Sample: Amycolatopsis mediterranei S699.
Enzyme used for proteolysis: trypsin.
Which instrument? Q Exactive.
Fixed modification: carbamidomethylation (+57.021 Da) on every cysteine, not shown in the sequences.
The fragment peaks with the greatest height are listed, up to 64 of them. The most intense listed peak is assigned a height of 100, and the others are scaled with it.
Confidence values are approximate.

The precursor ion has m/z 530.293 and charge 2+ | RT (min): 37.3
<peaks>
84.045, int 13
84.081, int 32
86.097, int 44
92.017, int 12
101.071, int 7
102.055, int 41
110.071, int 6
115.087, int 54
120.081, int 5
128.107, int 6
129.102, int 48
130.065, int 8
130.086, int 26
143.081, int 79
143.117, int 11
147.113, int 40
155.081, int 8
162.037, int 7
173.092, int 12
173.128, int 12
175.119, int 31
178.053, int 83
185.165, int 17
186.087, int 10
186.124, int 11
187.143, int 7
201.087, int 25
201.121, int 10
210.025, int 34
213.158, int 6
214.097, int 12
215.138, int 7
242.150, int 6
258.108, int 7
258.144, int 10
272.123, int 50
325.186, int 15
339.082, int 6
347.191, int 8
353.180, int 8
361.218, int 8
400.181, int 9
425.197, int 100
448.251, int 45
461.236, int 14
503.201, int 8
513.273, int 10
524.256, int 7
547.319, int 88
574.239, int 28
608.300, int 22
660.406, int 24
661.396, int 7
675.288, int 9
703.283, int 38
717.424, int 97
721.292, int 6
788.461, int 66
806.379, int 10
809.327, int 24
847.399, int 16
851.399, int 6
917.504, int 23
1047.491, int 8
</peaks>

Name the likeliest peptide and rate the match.
AAEAGIVSSVR
Match confidence: near certain

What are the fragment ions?
84.05 (immonium E-H2O), 86.10 (immonium L/I), 102.06 (immonium E), 115.09 (a2), 143.08 (b2), 173.09 (internal-AE-CO), 175.12 (y1), 185.17 (internal-IV-CO), 201.09 (internal-AE), 213.16 (internal-IV), 242.15 (internal-AGI), 258.11 (internal-EAG), 272.12 (b3), 361.22 (y3), 400.18 (b5), 448.25 (y4), 547.32 (y5), 660.41 (y6), 717.42 (y7), 788.46 (y8), 917.50 (y9)

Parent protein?
Aminotransferase class V (RAM_32530, A0A9R0UBF3), residues 302 to 312.

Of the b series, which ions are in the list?
b2, b3 and b5.